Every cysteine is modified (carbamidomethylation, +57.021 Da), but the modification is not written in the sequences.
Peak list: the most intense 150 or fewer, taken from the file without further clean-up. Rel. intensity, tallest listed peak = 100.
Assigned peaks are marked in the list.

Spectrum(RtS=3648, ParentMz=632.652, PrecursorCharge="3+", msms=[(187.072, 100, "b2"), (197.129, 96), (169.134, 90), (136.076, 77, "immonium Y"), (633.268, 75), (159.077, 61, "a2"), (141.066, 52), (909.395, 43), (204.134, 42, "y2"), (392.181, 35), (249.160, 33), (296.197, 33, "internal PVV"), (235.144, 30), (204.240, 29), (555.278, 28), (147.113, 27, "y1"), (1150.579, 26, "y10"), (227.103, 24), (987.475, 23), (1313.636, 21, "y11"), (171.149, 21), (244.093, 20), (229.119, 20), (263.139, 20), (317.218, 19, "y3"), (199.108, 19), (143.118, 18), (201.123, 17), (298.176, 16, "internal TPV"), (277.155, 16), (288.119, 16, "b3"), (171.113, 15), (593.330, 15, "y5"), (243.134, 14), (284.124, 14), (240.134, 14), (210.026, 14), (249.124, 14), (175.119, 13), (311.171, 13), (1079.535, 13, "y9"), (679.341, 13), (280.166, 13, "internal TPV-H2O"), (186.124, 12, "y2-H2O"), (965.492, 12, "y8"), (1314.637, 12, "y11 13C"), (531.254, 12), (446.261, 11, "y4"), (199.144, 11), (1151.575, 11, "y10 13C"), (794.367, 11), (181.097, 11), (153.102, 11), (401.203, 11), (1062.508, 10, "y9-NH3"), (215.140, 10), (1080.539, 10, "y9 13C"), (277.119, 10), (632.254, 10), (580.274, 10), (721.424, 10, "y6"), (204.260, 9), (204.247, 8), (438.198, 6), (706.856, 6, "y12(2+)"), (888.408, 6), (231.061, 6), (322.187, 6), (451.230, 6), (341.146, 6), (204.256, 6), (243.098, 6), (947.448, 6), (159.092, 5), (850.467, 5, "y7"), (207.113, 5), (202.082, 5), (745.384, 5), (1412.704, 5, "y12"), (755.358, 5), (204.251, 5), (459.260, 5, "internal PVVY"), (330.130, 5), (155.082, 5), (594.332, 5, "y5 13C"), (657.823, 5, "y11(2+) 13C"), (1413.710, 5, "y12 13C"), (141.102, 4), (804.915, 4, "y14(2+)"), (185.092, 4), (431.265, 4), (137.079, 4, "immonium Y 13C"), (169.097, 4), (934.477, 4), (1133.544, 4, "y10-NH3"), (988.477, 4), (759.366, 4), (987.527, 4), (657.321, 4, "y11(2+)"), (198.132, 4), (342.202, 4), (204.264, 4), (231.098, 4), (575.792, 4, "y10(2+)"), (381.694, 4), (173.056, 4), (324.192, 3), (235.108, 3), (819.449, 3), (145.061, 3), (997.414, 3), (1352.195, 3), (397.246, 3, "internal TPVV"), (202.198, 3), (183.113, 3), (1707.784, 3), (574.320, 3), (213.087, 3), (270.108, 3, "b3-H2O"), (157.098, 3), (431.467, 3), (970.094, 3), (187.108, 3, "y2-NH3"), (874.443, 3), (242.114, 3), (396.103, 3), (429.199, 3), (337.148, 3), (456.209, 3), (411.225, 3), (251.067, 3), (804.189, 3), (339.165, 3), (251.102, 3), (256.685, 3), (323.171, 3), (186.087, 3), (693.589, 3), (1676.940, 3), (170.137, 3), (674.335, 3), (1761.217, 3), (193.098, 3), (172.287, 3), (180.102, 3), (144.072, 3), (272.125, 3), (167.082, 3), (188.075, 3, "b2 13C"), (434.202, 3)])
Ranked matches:
  GETPVVYANDEKFEIGK (secure, 99%)
Monoisotopic mass: 1894.9313 Da
Bonds covered: 14 of 16
Observed mass: 1894.934 Da
Order not fixed by the main ion series: G1-E2, P4-V5

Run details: The peptides come from proteins digested with trypsin. Spectra were acquired on Q Exactive.